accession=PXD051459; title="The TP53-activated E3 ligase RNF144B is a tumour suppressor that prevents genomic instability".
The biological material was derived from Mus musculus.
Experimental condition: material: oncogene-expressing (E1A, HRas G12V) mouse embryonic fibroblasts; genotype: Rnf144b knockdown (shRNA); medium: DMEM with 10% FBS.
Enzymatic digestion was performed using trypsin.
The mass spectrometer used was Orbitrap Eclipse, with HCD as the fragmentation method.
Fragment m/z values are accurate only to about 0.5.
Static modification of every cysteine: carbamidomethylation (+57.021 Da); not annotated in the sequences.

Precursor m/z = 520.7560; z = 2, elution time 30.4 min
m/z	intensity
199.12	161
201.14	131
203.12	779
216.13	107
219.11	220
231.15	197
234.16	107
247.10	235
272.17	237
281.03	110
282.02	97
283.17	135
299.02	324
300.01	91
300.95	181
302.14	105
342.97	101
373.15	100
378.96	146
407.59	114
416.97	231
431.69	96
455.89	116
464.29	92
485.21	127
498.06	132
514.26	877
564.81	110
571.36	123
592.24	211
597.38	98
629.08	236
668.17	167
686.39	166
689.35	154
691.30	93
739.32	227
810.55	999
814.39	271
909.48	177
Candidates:
- MAVDPPKADP (0.95)
Modified residues: none
Molecular formula: C45H73N11O15S
Calculated mass: 1039.5008 Da
Mass error: -3.2 ppm
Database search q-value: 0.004
From protein: Neutral amino acid transporter B(0) (Slc1a5, P51912)
Location: 1-10
Specificity: one end was not made by the enzyme
Labelled peaks: 231.15 is y2 | 909.48 is y9 | 203.12 is b2 | 514.26 is b5 | 810.55 is b8 | 302.14 is y3 or b3 | 739.32 is y7 or b7